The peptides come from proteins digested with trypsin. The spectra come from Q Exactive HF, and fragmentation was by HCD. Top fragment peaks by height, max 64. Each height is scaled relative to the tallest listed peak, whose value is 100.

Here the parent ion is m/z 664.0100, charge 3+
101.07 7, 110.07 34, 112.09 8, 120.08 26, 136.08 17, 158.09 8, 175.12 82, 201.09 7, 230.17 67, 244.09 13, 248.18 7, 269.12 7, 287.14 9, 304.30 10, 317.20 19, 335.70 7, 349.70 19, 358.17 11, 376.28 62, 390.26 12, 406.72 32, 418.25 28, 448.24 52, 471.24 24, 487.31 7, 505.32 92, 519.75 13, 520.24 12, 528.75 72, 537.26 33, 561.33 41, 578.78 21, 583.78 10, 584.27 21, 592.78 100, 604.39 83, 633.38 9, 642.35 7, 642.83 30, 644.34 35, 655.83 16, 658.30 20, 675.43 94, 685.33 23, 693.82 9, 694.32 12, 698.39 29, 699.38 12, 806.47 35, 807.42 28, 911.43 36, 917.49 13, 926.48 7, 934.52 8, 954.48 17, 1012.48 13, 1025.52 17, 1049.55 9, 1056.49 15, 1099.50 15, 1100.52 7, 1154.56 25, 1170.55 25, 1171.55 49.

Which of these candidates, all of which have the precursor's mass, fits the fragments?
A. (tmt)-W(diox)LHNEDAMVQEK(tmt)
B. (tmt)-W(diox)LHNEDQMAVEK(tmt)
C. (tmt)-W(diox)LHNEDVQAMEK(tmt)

Answer: B ((tmt)-W(diox)LHNEDQMAVEK(tmt)).

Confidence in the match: 90%
Peak identities:
immonium Q: 101.07
immonium H: 110.07
whole tag: 230.17
internal-NE: 244.09
b3(2+): 349.70
y1: 376.28
b4(2+): 406.72
b1: 448.24
b5(2+): 471.24
y2-H2O: 487.31
y2: 505.32
b6-H2O(2+): 519.75
b6-NH3(2+): 520.24
b6(2+): 528.75
b2: 561.33
b7-H2O(2+): 583.78
b7-NH3(2+): 584.27
b7(2+): 592.78
y3: 604.39
b8(2+): 658.30
y4: 675.43
b9(2+): 693.82
b9(2+)+i: 694.32
b3: 698.39
y5: 806.47
y6-NH3: 917.49
y6: 934.52
y7: 1049.55
b6: 1056.49